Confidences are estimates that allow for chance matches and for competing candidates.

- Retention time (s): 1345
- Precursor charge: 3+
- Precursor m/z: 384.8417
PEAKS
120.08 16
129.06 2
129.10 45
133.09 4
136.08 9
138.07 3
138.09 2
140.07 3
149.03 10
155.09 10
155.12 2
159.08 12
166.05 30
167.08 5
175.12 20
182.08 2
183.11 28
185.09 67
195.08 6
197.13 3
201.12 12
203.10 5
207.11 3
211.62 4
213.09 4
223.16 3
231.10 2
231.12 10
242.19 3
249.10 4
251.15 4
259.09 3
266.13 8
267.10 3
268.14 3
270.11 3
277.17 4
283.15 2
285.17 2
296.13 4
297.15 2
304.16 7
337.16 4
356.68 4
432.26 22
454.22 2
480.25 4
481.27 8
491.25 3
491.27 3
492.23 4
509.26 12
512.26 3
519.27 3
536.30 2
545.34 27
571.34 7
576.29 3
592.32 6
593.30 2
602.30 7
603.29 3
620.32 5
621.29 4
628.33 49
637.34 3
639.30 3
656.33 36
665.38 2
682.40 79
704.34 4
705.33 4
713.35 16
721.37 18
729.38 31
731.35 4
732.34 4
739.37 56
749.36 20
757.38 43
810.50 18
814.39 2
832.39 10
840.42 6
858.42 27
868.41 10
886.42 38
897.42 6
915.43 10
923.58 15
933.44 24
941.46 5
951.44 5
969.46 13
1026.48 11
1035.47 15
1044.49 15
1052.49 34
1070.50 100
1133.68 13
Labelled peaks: Imm-F at 120.08 | y(1) at 166.05 | b(3)-NH3 2+ at 203.10 | b(3) 2+ at 211.62 | b(2)-NH3 at 249.10 | b(2) at 266.13 | y(2) at 267.10 | a(4) at 481.27 | b(4)-H2O at 491.25 | b(4)-NH3 at 492.23 | b(4) at 509.26 | internal QRSF at 519.27 | a(5) at 628.33 | b(5)-NH3 at 639.30 | b(5) at 656.33 | a(6) at 729.38 | b(6)-H2O at 739.37 | b(6) at 757.38 | a(7) at 858.42 | b(7)-H2O at 868.41 | b(7) at 886.42 | b(8)-H2O at 969.46
Call: HQRSFTETM(+15.99) (near certain)
Calculated mass: 1151.5030 Da
Matched intensity: 32%
Cleavages seen: 7 of 8
Organism: Homo sapiens
Measured neutral mass: 1151.503 Da
Order taken from the database: H1-Q2

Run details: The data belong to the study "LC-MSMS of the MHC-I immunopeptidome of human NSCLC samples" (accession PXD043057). The sample under study is from Homo sapiens. Sample conditions: material: lung tumor tissue; clinical group: non-small cell lung carcinoma; extract: MHC class I immunoprecipitation (W6/32), eluted peptides. The peptides were not produced by a protease digestion step. Mass spectrometer: orbitrap.